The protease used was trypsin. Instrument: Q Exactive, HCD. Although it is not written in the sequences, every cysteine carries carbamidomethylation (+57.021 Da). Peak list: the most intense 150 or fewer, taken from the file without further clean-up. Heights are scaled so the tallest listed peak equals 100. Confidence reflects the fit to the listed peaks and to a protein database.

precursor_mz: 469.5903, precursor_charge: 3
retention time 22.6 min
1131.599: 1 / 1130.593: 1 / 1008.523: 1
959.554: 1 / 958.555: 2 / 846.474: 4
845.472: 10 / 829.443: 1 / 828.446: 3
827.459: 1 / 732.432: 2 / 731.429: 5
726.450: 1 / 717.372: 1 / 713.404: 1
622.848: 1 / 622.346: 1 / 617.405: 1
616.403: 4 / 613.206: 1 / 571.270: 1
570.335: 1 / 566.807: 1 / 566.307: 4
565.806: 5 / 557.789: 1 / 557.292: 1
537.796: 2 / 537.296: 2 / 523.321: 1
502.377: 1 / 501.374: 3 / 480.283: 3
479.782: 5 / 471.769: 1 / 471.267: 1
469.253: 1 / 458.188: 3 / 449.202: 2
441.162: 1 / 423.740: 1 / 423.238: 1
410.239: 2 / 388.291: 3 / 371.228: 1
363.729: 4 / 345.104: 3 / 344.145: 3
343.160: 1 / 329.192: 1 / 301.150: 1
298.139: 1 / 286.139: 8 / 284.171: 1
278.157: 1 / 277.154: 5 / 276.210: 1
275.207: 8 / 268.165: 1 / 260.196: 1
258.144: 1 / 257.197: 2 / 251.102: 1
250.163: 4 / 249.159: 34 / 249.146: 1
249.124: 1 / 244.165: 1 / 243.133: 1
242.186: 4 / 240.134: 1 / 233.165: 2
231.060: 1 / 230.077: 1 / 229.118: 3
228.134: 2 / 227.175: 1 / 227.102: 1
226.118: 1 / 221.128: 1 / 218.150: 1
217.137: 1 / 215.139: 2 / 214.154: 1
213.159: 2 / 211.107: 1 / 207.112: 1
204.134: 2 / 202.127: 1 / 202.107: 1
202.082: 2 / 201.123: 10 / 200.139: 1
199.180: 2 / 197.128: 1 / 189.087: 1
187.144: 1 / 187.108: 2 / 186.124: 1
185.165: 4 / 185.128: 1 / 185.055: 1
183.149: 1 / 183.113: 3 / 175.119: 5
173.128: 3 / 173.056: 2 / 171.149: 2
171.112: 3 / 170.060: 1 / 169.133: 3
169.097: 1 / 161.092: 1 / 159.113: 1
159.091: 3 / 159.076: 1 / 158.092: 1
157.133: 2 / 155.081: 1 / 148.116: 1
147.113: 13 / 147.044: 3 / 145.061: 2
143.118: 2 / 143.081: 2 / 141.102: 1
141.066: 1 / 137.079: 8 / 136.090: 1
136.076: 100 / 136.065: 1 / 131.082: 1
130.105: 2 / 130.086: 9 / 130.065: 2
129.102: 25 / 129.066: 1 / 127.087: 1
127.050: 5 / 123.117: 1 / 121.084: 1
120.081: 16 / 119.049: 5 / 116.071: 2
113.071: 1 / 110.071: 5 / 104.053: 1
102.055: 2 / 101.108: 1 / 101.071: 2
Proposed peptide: YLGDLNDDLLKK 0.99
Elemental formula: C63H103N15O21
Theoretical neutral mass: 1405.7453 Da
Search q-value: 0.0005
Observed mass: 1405.749 Da
Residues whose order the peaks leave open: none
Annotated peaks:
101.108	Imm-K
129.102	y(1)-H2O
130.086	y(1)-NH3
130.105	y(1)-H2O isotope
136.076	Imm-Y
137.079	Imm-Y isotope
143.118	int. LG-CO
145.061	int. GD-CO
147.113	y(1)
148.116	y(1) isotope
171.112	int. LG
173.056	int. GD
199.180	int. LL-CO
200.139	int. LN-CO
201.123	int. DL-CO
202.082	int. ND-CO
202.127	int. DL-CO isotope
227.175	int. LL
228.134	int. LN
229.118	int. DL
230.077	int. ND
231.060	int. DD
242.186	int. LK
249.159	a(2)
250.163	a(2) isotope
257.197	y(2)-H2O
275.207	y(2)
276.210	y(2) isotope
277.154	b(2)
278.157	b(2) isotope
286.139	int. LGD
343.160	int. DLN
344.145	int. DDL
345.104	int. NDD
388.291	y(3)
423.238	y(7)^2+
423.740	y(7)^2+ isotope
449.202	b(4)
458.188	int. DLND
471.267	y(8)-NH3^2+
471.769	y(8)-NH3^2+ isotope
479.782	y(8)^2+
480.283	y(8)^2+ isotope
501.374	y(4)
502.377	y(4) isotope
537.296	y(9)^2+
537.796	y(9)^2+ isotope
557.292	y(10)-NH3^2+
557.789	y(10)-NH3^2+ isotope
565.806	y(10)^2+
566.307	y(10)^2+ isotope
566.807	y(10)^2+ 2nd isotope
616.403	y(5)
617.405	y(5) isotope
622.346	y(11)^2+
622.848	y(11)^2+ isotope
731.429	y(6)
732.432	y(6) isotope
827.459	y(7)-H2O
828.446	y(7)-NH3
829.443	y(7)-NH3 isotope
845.472	y(7)
846.474	y(7) isotope
958.555	y(8)
959.554	y(8) isotope
1130.593	y(10)
1131.599	y(10) isotope